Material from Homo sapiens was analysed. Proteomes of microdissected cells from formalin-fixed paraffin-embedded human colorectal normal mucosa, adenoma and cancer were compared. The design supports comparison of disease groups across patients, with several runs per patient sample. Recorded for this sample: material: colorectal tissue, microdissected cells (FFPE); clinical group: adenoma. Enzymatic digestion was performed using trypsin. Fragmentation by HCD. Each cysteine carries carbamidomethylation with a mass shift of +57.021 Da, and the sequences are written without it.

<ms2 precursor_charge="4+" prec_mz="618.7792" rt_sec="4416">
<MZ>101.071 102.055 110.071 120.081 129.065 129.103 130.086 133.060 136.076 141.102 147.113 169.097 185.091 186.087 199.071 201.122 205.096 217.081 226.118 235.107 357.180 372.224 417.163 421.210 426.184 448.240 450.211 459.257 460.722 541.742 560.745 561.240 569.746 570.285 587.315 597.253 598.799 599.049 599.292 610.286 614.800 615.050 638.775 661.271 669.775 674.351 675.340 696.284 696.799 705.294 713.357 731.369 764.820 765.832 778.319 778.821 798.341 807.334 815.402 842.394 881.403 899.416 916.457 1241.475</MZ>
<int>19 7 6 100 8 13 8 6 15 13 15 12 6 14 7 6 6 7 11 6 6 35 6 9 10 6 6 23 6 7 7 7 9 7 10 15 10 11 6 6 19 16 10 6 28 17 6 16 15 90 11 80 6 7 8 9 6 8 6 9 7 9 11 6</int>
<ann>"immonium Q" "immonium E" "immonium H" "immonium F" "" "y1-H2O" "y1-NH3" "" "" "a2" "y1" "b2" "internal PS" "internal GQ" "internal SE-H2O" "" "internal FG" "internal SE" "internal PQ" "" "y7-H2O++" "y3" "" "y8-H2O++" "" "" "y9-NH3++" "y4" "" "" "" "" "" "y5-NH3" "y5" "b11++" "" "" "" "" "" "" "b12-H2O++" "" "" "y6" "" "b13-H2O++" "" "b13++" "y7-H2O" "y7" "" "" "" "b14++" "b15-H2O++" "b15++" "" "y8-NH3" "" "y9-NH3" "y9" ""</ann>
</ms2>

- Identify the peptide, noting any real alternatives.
  APSEEELHGDQTDFGQGSQSPQK
Confidence: near certain